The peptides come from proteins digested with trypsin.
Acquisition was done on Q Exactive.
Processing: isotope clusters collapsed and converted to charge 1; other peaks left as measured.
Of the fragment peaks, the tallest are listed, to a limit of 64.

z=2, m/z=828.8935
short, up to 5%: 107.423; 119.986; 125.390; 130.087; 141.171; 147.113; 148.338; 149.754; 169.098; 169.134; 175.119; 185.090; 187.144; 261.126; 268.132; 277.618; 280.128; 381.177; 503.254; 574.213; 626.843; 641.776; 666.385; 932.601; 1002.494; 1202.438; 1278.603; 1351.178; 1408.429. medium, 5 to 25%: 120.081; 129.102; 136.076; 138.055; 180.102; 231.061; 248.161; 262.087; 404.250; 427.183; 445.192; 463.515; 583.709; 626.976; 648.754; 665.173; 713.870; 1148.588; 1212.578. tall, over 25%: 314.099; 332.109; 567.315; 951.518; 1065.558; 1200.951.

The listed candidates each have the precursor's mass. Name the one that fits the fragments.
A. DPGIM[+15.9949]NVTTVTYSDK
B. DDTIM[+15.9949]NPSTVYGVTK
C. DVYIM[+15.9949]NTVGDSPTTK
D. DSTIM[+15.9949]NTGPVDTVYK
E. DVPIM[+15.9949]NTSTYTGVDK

It is B, DDTIM[+15.9949]NPSTVYGVTK. How many b and y ions does each candidate match? 1 for A, 12 for B, 2 for C, 1 for D and 1 for E.

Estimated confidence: 0.99
What each peak is: 129.102 -> y1-H2O, 130.087 -> y1-NH3, 136.076 -> imm(Y), 147.113 -> y1, 185.090 -> int PS, 231.061 -> b2, 248.161 -> y2, 261.126 -> int IM[+15.9949], 262.087 -> int M[+15.9949]N, 314.099 -> b3-H2O, 332.109 -> b3, 404.250 -> y4, 427.183 -> b4-H2O, 445.192 -> b4, 567.315 -> y5, 574.213 -> b5-H2O, 666.385 -> y6, 713.870 -> y13++, 951.518 -> y9, 1065.558 -> y10, 1212.578 -> y11